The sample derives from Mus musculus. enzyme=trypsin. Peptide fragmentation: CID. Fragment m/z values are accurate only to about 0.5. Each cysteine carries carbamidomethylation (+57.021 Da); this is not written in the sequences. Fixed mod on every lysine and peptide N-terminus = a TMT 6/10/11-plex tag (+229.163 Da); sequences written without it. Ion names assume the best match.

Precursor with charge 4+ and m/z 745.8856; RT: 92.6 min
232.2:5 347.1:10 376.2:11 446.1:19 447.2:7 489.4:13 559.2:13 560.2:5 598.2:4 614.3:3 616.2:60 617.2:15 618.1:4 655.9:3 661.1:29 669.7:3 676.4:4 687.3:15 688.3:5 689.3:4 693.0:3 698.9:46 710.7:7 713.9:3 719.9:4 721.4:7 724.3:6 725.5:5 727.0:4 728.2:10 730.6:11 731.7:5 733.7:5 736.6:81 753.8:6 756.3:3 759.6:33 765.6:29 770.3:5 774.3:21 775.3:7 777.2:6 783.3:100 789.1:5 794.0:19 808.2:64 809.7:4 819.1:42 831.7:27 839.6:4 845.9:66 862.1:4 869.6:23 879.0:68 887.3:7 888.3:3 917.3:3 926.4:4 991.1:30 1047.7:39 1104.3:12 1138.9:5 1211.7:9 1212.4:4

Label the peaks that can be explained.
y(2) 232.2, y(3) 347.1, y(4) 446.1, y(4) M+1 447.2, y(5) 559.2, y(5) M+1 560.2, y(6)-H2O 598.2, y(6) 616.2, y(6) M+1 617.2, b(10) 2+ 676.4, y(7) 687.3, y(7) M+1 688.3, y(8)-H2O 756.3, y(8) 774.3, y(8) M+1 775.3, b(13) 2+ 819.1, y(9) 887.3, y(9) M+1 888.3, b(15)-H2O 2+ 917.3, b(15) 2+ 926.4, b(16) 2+ 991.1, b(17) 2+ 1047.7, b(18) 2+ 1104.3, b(21) 2+ 1211.7

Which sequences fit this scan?
FEFTPGRDTAEGVSQELISAGLVDGR
Assignment confidence: 99%

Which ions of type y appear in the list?
y2, y3, y4, y5, y6, y7, y8 and y9.

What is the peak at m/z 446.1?
The annotation at m/z 446.1 is y(4), which stands for the last 4 residues (VDGR), charge 1+.

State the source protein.
Serine/threonine-protein kinase OSR1 (Oxsr1, Q6P9R2), residues 452 to 477 (not unique: other genes encoding it, 1).

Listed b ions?
b10, b13, b15, b16, b17, b18 and b21.